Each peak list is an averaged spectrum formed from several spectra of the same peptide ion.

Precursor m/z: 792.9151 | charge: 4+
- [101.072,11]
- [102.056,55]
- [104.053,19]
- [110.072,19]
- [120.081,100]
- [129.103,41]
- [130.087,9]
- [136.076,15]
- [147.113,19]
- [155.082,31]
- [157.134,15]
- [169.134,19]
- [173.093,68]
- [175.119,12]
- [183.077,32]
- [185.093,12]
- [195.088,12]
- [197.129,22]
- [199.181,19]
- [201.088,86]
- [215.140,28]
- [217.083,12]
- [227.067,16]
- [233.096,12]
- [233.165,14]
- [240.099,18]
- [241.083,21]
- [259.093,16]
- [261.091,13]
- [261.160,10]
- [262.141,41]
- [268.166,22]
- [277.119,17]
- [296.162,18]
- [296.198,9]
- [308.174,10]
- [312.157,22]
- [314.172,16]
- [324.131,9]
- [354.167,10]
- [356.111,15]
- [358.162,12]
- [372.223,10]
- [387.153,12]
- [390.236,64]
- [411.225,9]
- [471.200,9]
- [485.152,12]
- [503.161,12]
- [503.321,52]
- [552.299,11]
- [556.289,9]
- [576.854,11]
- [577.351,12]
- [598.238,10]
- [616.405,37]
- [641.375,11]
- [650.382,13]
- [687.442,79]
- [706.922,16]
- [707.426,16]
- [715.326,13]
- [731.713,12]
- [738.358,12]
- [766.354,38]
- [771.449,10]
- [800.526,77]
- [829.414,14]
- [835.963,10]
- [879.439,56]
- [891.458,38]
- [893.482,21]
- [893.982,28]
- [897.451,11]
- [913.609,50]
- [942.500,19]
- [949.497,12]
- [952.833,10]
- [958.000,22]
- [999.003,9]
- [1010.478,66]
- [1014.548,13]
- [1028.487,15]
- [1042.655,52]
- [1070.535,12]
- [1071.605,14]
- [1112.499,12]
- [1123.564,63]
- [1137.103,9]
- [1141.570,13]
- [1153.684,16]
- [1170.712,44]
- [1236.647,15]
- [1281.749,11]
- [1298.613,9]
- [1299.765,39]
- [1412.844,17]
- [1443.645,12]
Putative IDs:
  EAIFEGHIMLLEDEELEQEIIALIKDK	99%
Modifications: none
Elemental formula: C142H230N32O47S
Calculated monoisotopic mass: 3167.6312 Da
Share of listed intensity explained: 75%
Bonds covered: 21 of 26
Protein: Phosphoenolpyruvate-protein phosphotransferase (ptsI, P08839)
Location: 70-96
Taxon: Escherichia coli
Ions assigned:
101.072: immonium Q
102.056: a1
104.053: immonium M
110.072: immonium H
120.081: immonium F
129.103: y1-H2O
130.087: y1-NH3
147.113: y1
173.093: a2
183.077: b2-H2O
195.088: int(GH)
201.088: b2
233.165: int(IF-CO)
241.083: int(EE-H2O)
259.093: int(EE)
261.160: int(IF)
262.141: y2
277.119: int(FE)
296.162: b3-H2O
308.174: int(GHI)
314.172: b3
324.131: int(EGH)
358.162: int(LED)
372.223: y3-H2O
387.153: int(EQE)
390.236: y3
471.200: int(FEGH)
503.161: int(EDEE)
503.321: y4
576.854: y10-H2O++
577.351: y10-NH3++
616.405: y5
641.375: y11-H2O++
650.382: y11++
687.442: y6
706.922: y12++
707.426: y12++ iso1
766.354: b7-H2O
771.449: y13++
800.526: y7
835.963: y14++
879.439: b8-H2O
893.482: y15++
893.982: y15++ iso1
897.451: b8
913.609: y8
949.497: y16-NH3++
958.000: y16++
1010.478: b9-H2O
1014.548: y17++
1028.487: b9
1042.655: y9
1123.564: b10-H2O
1141.570: b10
1153.684: y10-NH3
1170.712: y10
1236.647: b11-H2O
1281.749: y11-H2O
1299.765: y11
1412.844: y12

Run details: The sample material stems from Escherichia coli. Frag. method: HCD.